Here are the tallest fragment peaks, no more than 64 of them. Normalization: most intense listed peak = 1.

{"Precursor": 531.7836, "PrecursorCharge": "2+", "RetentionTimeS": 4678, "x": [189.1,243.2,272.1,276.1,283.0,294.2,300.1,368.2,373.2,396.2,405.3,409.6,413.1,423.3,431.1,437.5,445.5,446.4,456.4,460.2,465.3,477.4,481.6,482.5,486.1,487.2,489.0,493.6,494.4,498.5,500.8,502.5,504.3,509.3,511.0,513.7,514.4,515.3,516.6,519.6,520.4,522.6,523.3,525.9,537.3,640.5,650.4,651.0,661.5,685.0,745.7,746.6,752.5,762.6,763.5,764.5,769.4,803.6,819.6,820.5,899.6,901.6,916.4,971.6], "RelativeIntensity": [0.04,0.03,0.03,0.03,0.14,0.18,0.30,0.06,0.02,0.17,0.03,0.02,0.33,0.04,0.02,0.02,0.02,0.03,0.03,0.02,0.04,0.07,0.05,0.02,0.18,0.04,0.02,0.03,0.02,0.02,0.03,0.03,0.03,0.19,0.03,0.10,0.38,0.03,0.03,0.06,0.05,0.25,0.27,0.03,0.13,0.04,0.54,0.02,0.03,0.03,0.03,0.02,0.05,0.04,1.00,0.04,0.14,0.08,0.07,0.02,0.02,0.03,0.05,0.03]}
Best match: (cam)-NQLINEFK (moderate)
Precursor neutral mass: 1061.553 Da
Assignments: 272.1 is a2, 283.0 is b2-17, 294.2 is y2, 300.1 is b2, 396.2 is b3-17, 413.1 is b3, 423.3 is y3, 509.3 is b4-17, 522.6 is precursor-18^2, 537.3 is y4, 640.5 is b5, 650.4 is y5, 763.5 is y6, 764.5 is y6 M+1, 769.4 is b6, 916.4 is b7

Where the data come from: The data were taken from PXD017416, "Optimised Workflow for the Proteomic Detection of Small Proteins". The sample was obtained from Bacillus subtilis subsp. subtilis str. 168. Conditions of this sample: strain: 168 trp+; material: cells; extract: trypsin digest; method: LTQ Orbitrap Elite, CID. The protease here was trypsin. Fragmented by CID. Expect fragment mass errors of up to 0.5 m/z.